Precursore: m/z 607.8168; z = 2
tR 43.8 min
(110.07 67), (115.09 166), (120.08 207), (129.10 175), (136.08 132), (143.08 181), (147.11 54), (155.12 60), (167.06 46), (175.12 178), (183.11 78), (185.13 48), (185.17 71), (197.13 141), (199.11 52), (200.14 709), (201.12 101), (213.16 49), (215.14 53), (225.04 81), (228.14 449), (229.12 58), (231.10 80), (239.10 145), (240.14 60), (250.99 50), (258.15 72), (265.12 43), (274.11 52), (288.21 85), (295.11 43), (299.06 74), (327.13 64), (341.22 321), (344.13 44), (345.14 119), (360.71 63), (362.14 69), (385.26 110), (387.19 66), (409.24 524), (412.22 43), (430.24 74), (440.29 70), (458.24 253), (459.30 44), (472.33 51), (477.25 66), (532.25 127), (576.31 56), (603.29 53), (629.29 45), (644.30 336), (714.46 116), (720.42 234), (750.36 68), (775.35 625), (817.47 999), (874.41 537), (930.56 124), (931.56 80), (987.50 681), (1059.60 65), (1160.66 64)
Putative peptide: NILVMGEGPER
Match confidence: 99%
Also possible: none close
PTMs: none; Formula: C51H87N15O17S; Calculated mass: 1213.6125 Da; Precursor mass error: +5.4 ppm; Intensity explained: 43%; Bond coverage: 6 of 10; Order not shown by the fragments: N1-I2, G6-E7, G8-E10
Peak annotations:
175.12: y1 +R
458.24: y4 +GPE
644.30: y6 +GE
775.35: y7 +M
874.41: y8 +V
987.50: y9 +L
228.14: b2 +NI
341.22: b3 +L
440.29: b4 +V
200.14: a2
185.17: internal LV-CO
213.16: internal LV

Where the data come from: Species: Homo sapiens. Fragmentation was done with HCD.